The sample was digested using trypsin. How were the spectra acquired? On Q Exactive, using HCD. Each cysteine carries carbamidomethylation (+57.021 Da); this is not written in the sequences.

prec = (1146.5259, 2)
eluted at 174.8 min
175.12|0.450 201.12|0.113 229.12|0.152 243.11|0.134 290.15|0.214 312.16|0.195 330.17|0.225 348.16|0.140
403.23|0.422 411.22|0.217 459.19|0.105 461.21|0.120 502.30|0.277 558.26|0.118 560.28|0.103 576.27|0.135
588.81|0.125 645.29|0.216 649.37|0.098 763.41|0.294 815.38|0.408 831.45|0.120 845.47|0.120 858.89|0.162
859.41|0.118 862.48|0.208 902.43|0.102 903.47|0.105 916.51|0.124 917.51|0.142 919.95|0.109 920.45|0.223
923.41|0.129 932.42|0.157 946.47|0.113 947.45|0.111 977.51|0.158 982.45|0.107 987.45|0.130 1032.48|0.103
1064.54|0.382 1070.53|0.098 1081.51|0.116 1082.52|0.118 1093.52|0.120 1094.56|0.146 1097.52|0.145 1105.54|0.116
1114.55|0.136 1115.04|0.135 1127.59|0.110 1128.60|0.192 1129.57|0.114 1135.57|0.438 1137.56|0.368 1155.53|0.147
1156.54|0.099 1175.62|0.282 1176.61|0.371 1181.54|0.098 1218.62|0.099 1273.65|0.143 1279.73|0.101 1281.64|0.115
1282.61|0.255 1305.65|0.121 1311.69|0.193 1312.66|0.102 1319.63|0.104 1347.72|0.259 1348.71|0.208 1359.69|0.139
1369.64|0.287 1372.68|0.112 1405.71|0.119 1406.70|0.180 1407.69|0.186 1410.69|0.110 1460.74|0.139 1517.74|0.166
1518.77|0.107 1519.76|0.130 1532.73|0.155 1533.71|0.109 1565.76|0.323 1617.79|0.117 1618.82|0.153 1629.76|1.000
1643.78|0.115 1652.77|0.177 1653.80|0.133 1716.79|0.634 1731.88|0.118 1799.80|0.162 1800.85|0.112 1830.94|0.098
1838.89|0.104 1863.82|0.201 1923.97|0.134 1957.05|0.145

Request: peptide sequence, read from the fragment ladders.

The 2+ precursor ion, m/z 1146.5259, has neutral mass 2291.037 Da.

Series: y; read from: C-terminus; start: water plus a proton (19.018):
y1 175.12: +156.10 = R
y2 290.15: +115.03 = D
y3 403.23: +113.08 = L/I
y4 502.30: +99.07 = V
y5 649.37: +147.07 = F
y6 763.41: +114.04 = N
y7 862.48: +99.07 = V
y8 977.51: +115.03 = D
y9 1064.54: +87.03 = S
y10 1135.57: +71.03 = A
y11 1282.61: +147.04 = M(+15.99)
y12 1369.64: +87.03 = S
y14 1629.76: +260.12 = a gap consistent with L/I + M(+15.99), or P + Y
y15 1716.79: +87.03 = S
y16 1863.82: +147.03 = M(+15.99)
From the final y ion to the full peptide (MH+): 428.22 = a gap of unknown composition

b ladder, starting at 1.007 for a proton, read from the N-terminus:
b2 229.12: +228.11 = a gap consistent with D + L/I, or E + V, or M + P
b3 330.17: +101.05 = T
b5 576.27: +246.10 = a gap consistent with M(+15.99) + V
b ion 923.41: +347.14 = a gap of unknown composition

Given the precursor mass, the b ion at 330.17 and the y ion at 1863.82 break bonds that are 99.06 apart: V

From these steps alone: [gap 228.11]TVM(ox)S[gap 260.12]SM(ox)ASDVNFVLDR. Read L as L or I.

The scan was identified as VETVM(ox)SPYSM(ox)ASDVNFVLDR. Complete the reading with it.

VE weighs 228.111, for the gap of 228.11.
PY weighs 260.116, for the gap of 260.12.
Total: 2291.045 Da calculated, 2291.037 Da from the precursor.

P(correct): 0.99
What each peak is:
  175.12 y1
  201.12 a2
  229.12 b2
  290.15 y2
  312.16 b3-H2O
  330.17 b3
  348.16 internal TVM(ox)
  403.23 y3
  411.22 b4-H2O
  502.30 y4
  558.26 b5-H2O
  576.27 b5
  645.29 b6-H2O
  649.37 y5
  763.41 y6
  815.38 y14²⁺
  858.89 y15²⁺
  862.48 y7
  923.41 b8
  932.42 y16²⁺
  977.51 y8
  1032.48 y18²⁺
  1064.54 y9
  1135.57 y10
  1218.62 y11-CH4SO
  1282.61 y11
  1305.65 y12-CH4SO
  1369.64 y12
  1565.76 y14-CH4SO
  1629.76 y14
  1716.79 y15
  1863.82 y16